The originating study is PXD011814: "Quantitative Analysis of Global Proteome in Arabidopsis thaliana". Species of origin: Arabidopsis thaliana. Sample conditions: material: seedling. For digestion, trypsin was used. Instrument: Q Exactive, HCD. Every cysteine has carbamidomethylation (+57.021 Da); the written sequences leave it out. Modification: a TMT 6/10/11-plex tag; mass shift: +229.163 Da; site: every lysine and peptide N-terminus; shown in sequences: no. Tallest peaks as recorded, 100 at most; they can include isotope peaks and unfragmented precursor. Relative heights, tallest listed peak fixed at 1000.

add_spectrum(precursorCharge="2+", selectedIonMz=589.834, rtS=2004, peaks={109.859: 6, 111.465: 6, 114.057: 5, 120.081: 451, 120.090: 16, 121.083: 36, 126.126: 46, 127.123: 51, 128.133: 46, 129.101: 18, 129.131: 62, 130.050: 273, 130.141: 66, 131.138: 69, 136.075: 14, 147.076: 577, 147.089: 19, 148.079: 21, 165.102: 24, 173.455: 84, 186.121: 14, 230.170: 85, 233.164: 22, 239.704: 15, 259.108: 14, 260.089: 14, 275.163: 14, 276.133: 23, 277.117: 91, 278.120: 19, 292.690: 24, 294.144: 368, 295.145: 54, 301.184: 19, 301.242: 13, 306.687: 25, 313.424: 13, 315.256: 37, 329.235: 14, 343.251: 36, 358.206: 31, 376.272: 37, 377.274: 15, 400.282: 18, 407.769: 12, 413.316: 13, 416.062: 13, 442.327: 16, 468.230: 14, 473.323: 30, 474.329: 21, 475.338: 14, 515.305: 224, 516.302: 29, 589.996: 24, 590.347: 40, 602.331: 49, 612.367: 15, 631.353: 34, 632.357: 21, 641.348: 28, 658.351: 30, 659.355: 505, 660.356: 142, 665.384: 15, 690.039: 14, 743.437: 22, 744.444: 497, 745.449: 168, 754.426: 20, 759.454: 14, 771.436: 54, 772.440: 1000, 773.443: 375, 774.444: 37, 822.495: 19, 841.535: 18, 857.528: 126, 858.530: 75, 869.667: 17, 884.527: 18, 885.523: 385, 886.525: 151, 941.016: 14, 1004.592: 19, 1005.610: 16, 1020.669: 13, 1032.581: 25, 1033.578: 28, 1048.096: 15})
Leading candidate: LGDSGLIFQ (almost certain)
Modifications: only the fixed ones
Formula: C51[13C]4H88N11[15N]O16
Theoretical neutral mass: 1177.6546 Da
Explained intensity: 82%
Backbone bonds with an ion: 8 of 8
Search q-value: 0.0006
Measured neutral mass: 1177.653 Da
Explained peaks: 120.081 = imm F | 121.083 = imm F+i | 126.126 = reporter ion | 127.123 = reporter ion | 128.133 = reporter ion | 129.131 = reporter ion | 130.141 = reporter ion | 131.138 = reporter ion | 147.076 = y1 | 148.079 = y1+i | 230.170 = intact tag | 260.089 = internal GDS | 276.133 = y2-H2O | 277.117 = y2-NH3 | 278.120 = y2-NH3+i | 294.144 = y2 | 295.145 = y2+i | 315.256 = a1 | 343.251 = b1 | 400.282 = b2 | 515.305 = b3 | 602.331 = b4 | 641.348 = b5-H2O | 659.355 = b5 | 660.356 = b5+i | 744.444 = a6 | 745.449 = a6+i | 754.426 = b6-H2O | 772.440 = b6 | 773.443 = b6+i | 774.444 = b6+2i | 857.528 = a7 | 858.530 = a7+i | 885.523 = b7 | 886.525 = b7+i | 1004.592 = a8 | 1032.581 = b8 | 1033.578 = b8+i